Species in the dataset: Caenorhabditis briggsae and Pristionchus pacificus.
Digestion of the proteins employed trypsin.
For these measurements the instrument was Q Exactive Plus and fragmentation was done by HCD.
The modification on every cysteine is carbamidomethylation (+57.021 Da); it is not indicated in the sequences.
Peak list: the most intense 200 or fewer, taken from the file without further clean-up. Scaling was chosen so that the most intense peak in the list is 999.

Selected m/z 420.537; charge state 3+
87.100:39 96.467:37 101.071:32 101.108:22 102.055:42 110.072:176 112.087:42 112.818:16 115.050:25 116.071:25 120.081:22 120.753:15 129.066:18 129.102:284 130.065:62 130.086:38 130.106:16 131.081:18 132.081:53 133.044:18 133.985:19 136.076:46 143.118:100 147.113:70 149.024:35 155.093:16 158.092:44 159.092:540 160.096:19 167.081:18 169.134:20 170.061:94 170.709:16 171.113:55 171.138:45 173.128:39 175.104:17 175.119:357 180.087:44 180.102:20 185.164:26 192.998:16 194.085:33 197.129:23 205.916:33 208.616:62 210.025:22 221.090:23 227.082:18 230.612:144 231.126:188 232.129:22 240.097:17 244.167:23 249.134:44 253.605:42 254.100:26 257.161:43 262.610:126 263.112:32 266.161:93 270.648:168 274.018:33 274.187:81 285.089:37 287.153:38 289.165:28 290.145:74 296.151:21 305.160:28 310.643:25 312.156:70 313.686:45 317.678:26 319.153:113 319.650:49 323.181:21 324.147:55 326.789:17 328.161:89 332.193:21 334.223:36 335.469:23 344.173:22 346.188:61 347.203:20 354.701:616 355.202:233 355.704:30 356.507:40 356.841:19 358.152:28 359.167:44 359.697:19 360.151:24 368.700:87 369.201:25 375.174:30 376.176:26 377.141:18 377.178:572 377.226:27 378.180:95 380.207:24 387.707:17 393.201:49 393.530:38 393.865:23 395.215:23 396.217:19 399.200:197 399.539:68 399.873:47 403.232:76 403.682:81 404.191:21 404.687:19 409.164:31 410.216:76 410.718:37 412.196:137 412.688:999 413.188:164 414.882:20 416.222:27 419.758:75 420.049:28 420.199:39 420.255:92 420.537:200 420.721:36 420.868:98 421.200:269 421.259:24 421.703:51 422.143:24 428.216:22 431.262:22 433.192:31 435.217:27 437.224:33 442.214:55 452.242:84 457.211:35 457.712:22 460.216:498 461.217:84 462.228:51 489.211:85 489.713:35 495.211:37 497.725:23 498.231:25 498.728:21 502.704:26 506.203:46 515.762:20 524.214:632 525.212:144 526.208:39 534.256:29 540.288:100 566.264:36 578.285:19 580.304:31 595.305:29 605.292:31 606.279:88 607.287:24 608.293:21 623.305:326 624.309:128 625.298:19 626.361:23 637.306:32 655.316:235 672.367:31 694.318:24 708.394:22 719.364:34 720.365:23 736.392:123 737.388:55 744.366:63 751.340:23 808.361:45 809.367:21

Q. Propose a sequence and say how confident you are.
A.
1. KHWGGGIM(ox)SDR: 99%

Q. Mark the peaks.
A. a1+ 101.108, Imm-H 110.072, Imm-R-NH3 112.087, y1-NH3+ 158.092, Imm-W 159.092, Imm-W isotope 160.096, y1+ 175.119, y3-H2O++ 180.087, y4-CH4SO++ 230.612, b2-NH3+ 249.134, y4-H2O++ 253.605, y4-NH3++ 254.100, y4++ 262.610, y4++ isotope 263.112, b2+ 266.161, y5-CH4SO++ 287.153, y2+ 290.145, y5-NH3++ 310.643, b6++ 312.156, y5++ 319.153, int WGGG 358.152, y3-H2O+ 359.167, b7-H2O++ 359.697, y3-NH3+ 360.151, b7++ 368.700, b7++ isotope 369.201, y3+ 377.178, y3+ isotope 378.180, p+++ 420.537, p+++ isotope 420.868, b3-NH3+ 435.217, b8++ 442.214, b3+ 452.242, y4-CH4SO+ 460.216, y4-CH4SO+ isotope 461.217, y9-NH3++ 489.211, y9-NH3++ isotope 489.713, y9++ 497.725, y9++ isotope 498.231, y9++ 2nd isotope 498.728, y4-H2O+ 506.203, y4+ 524.214, b6-H2O+ 605.292, b6-NH3+ 606.279, b6-NH3+ isotope 607.287, b6+ 623.305, b6+ isotope 624.309, y6+ 694.318, a7+ 708.394, b7-NH3+ 719.364, b7-NH3+ isotope 720.365, b7+ 736.392, y8-CH4SO+ 744.366, y7+ 751.340, y8+ 808.361, y8+ isotope 809.367

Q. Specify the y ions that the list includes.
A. y1, y2, y3, y4, y5, y6, y7, y8 and y9.

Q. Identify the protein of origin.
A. 60S ribosomal protein L7a (WBGene00273419, A0A454XY42, Pristionchus pacificus), residues 261 to 271.

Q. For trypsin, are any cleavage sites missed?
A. 1 missed: after K1.

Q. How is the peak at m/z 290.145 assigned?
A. The identity of the m/z 290.145 peak is y2+: the last 2 residues (DR), charge 1+.